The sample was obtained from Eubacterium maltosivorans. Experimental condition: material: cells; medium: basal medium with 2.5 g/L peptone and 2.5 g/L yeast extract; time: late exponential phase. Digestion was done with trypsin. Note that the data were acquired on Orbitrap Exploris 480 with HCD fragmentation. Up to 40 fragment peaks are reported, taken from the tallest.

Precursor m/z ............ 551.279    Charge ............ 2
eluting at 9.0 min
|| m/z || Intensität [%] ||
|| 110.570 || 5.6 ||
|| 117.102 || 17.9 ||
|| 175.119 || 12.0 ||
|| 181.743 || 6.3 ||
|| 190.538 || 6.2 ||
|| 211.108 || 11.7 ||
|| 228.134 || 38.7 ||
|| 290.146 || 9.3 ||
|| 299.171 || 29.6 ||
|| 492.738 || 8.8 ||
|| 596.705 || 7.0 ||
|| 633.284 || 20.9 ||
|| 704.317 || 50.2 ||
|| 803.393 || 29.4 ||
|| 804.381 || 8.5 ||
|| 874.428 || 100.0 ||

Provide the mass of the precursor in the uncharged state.
The value is 1100.543 Da, the product of (m/z − 1.00728) and 2.

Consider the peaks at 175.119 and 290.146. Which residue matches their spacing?
The gap amounts to 115.027; the matching residue is aspartate (D) at residue mass 115.027.

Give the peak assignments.
y1 175.119 | b2-NH3 211.108 | b2 228.134 | y2 290.146 | b3 299.171 | y9-H2O 2+ 492.738 | y5 633.284 | y6 704.317 | y7 803.393 | y8 874.428

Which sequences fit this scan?
VQAVAVEDDR
Assignment confidence: 99%

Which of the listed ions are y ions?
y1, y2, y5, y6, y7 and y8.

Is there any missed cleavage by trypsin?
Missed cleavages: none.